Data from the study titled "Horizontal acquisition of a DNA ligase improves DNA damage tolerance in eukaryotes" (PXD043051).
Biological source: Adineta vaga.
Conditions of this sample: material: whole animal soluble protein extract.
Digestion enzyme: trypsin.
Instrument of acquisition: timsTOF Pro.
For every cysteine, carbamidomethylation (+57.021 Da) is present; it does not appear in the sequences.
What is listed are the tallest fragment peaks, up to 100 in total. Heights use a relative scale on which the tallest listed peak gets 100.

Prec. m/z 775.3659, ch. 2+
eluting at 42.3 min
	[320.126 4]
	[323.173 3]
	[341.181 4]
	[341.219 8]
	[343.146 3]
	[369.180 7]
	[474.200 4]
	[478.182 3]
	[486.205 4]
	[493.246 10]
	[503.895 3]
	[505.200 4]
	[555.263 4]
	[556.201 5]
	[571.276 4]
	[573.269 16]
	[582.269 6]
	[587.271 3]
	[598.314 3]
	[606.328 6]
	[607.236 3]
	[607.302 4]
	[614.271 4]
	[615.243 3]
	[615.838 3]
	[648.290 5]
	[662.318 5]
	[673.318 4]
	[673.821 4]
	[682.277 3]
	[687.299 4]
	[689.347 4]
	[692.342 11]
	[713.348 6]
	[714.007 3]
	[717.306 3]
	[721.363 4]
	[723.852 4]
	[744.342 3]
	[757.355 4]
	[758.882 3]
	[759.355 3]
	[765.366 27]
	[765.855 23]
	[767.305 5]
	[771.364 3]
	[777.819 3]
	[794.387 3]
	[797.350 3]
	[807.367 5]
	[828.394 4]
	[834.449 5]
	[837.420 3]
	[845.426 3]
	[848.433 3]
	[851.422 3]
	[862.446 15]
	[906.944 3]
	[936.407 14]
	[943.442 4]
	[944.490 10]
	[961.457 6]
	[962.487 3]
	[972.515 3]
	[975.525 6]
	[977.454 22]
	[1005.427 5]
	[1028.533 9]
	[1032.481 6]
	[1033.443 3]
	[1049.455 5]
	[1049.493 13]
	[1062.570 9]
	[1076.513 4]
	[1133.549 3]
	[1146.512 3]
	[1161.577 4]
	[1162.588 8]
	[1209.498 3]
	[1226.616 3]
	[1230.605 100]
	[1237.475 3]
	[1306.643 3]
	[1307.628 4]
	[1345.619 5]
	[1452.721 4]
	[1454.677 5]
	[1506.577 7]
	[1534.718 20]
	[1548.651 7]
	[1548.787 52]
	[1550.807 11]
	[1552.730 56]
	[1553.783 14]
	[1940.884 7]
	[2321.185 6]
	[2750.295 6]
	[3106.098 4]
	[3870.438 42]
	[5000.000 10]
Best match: GFDPGVDTYQEPPK (confidence 0.99)
Mods: none; Chemical formula: C70H100N16O24; Calculated mass: 1548.7096 Da; Bonds covered: 8 of 13; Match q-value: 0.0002; Measured neutral mass: 1548.717 Da; Order not fixed by the main ion series: G1-F2, T8-Y9, Q10-E11, P12-K14
What each peak is:
341.219  y3
598.314  y5
862.446  y7
977.454  y8
1076.513  y9
1133.549  y10
1230.605  y11
1345.619  y12
673.318  y12²⁺
320.126  b3
474.200  b5
573.269  b6
1209.498  b11
744.342  y6-NH3
607.302  y11-NH3²⁺
555.263  b6-H2O
369.180  internal-DPGV
673.821  y12²⁺ M+1